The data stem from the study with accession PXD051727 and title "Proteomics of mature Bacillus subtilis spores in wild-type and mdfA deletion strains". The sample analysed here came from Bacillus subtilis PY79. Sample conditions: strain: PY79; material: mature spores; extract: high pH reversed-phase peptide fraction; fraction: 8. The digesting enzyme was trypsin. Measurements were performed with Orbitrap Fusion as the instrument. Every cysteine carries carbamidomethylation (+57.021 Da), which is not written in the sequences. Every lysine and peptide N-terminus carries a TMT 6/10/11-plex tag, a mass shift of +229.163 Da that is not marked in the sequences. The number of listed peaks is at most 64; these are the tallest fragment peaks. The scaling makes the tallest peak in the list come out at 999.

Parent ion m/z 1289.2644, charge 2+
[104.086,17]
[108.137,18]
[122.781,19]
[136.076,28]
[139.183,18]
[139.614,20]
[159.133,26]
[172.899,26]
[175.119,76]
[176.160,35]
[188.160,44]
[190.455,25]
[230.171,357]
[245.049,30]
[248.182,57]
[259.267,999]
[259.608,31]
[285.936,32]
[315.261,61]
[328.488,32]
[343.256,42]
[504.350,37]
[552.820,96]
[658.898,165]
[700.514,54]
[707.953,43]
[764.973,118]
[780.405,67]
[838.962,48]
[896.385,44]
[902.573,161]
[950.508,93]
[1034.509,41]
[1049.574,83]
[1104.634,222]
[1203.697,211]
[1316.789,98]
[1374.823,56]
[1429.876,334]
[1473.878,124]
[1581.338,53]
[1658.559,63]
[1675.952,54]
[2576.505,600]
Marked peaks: 175.12: y(1) +R; 780.41: y(8); 950.51: y(10) +GI; 1049.57: y(11) +V; 1374.82: y(14) +LLV; 1473.88: y(15) +V; 1675.95: y(17) +SD; 343.26: b(1) +I; 700.51: b(2) +K; 902.57: b(4) +SD; 1104.63: b(6) +SD; 1203.70: b(7) +V; 1316.79: b(8) +L; 1429.88: b(9) +L; 764.97: b(10)++ +V; 315.26: a(1); 136.08: imm(Y); 230.17: cleaved tag
Sequence: IKSDSDVLLVVGIGGSYLGAR (0.90)
Theoretical neutral mass: 2576.4943 Da | Error: +7.7 ppm | Intensity explained: 46% | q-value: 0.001 | Protein match: Glucose-6-phosphate isomerase (pgi, P80860) | Protein positions: 69-89 | Neutral mass: 2576.514 Da | Residues whose order the peaks leave open: S3-D4, S5-D6, G12-I13, G14-A20